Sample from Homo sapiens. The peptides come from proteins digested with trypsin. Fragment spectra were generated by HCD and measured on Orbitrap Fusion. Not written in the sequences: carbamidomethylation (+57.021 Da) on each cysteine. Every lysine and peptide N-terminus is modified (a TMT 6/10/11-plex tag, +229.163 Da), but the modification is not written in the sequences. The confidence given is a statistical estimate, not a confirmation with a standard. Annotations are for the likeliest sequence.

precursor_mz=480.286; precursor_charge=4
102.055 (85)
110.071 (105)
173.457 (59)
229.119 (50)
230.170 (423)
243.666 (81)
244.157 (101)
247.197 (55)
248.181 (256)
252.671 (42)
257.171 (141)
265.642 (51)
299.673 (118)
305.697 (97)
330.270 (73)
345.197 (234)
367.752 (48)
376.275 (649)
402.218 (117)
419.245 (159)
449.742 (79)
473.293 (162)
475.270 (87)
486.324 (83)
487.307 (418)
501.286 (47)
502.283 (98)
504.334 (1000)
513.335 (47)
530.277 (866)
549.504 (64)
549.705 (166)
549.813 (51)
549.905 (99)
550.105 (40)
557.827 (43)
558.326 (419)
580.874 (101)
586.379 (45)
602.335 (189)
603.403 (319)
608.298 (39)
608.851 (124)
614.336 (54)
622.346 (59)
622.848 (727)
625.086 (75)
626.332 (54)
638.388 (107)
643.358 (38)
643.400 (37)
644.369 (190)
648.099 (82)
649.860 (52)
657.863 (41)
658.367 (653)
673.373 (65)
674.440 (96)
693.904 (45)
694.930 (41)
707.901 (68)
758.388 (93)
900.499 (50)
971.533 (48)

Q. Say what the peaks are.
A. [(376.28, "y1 +K"), (504.33, "y2 +Q"), (252.67, "y2^2"), (603.40, "y3 +V"), (674.44, "y4 +A"), (580.87, "y6^2 +KE"), (638.39, "y7^2 +D"), (694.93, "y8^2 +I"), (345.20, "b1 +N[Deamidated]"), (402.22, "b2 +G"), (530.28, "b3 +Q"), (643.36, "b4 +I"), (758.39, "b5 +D"), (558.33, "b6^2 +K"), (622.85, "b7^2 +E"), (658.37, "b8^2 +A"), (707.90, "b9^2 +V"), (486.32, "y2-18"), (487.31, "y2-17"), (244.16, "y2-17^2"), (586.38, "y3-17"), (626.33, "b4-17"), (549.81, "b6-17^2"), (614.34, "b7-17^2"), (649.86, "b8-17^2"), (502.28, "a3"), (229.12, "ID internal"), (473.29, "DK internal"), (602.34, "DKE internal"), (673.37, "DKEA internal"), (102.06, "E immonium"), (230.17, "tag ion")]

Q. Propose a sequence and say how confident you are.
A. N[Deamidated]GQIDKEAVQK
Chance of being right: 0.99

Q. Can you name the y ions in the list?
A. y1, y2, y3, y4, y6, y7 and y8.